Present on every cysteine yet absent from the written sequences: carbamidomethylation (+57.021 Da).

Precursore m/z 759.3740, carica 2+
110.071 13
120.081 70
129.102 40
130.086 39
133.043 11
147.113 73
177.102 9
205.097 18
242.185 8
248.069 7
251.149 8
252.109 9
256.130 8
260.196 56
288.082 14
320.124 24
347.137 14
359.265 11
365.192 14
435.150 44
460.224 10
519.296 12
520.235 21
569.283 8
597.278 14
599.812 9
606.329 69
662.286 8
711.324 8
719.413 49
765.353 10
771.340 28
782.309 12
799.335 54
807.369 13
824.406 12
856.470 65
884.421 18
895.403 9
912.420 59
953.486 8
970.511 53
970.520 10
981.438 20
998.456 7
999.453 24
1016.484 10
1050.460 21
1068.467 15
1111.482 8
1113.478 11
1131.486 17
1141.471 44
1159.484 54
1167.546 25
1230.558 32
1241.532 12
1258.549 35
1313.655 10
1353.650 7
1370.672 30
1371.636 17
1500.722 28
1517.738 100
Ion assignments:
- 110.071: Imm-H
- 120.081: Imm-F
- 129.102: y1-H2O
- 130.086: y1-NH3
- 133.043: Imm-C(cam)
- 147.113: y1
- 177.102: a2
- 205.097: b2
- 242.185: y2-H2O
- 248.069: internal SC
- 251.149: internal HI
- 252.109: internal NH
- 260.196: y2
- 288.082: internal GDD
- 320.124: b3
- 347.137: internal SCV
- 359.265: y3
- 365.192: internal LNH
- 435.150: b4
- 460.224: internal ISCV
- 519.296: y4
- 599.812: y10++
- 606.329: y5
- 719.413: y6
- 771.340: a7
- 782.309: b7-NH3
- 799.335: b7
- 856.470: y7
- 884.421: a8
- 912.420: b8
- 953.486: y8-NH3
- 970.511: y8
- 981.438: b9-H2O
- 999.453: b9
- 1131.486: a10
- 1141.471: b10-H2O
- 1159.484: b10
- 1230.558: a11
- 1241.532: b11-NH3
- 1258.549: b11
- 1313.655: y11
- 1370.672: y12
- 1371.636: b12
- 1517.738: precursor
Proposed sequence: FGDDLNHISCVIK - confident
Modified residues: only the fixed ones; Chemical formula: C66H104N18O21S; Explained intensity: 84%; Cleavages seen: 12 of 12; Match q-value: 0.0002; Observed mass: 1516.733 Da; Order taken from the database: none

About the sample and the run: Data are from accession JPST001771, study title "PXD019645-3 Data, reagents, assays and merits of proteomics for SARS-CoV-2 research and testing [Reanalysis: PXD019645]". Sample details: material: cells. Protease: trypsin. Note that the instrument was Orbitrap Fusion Lumos.